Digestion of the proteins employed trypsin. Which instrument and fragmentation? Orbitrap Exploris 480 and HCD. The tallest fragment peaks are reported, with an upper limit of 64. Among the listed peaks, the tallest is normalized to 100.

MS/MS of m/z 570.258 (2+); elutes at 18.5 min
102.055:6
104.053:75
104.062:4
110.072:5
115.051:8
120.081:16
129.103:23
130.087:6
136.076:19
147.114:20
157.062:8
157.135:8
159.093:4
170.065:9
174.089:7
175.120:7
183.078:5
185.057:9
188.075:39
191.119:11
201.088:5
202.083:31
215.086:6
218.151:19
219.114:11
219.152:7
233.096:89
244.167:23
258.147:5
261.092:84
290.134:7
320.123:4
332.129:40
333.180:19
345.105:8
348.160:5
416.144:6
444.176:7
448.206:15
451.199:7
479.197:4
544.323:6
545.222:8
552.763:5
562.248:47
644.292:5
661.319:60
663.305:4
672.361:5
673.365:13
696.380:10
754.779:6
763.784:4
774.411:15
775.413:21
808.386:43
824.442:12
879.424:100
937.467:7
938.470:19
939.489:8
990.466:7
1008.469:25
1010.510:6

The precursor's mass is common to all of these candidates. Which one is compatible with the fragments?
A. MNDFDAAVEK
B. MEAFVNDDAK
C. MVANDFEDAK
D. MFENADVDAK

Select B (MEAFVNDDAK).

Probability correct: 99%
Peak assignments: 879.424 y8, 233.096 a2, 261.092 b2, 104.053 immonium M, 661.319 y6, 562.248 y5, 808.386 y7, 332.129 b3, 1008.469 y9, 129.103 y1-H2O, 147.114 y1, 218.151 y2, 333.180 y3, 120.081 immonium F, 448.206 y4, 191.119 int. AF-CO, 219.114 int. AF, 345.105 int. NDD, 545.222 y5-NH3, 444.176 int. VNDD, 990.466 y9-H2O, 219.152 y2 M+1, 416.144 int. NDDA, 130.087 y1-NH3, 102.055 immonium E, 201.088 int. EA, 183.078 int. EA-H2O, 348.160 int. EAF, 644.292 y6-NH3, 479.197 b4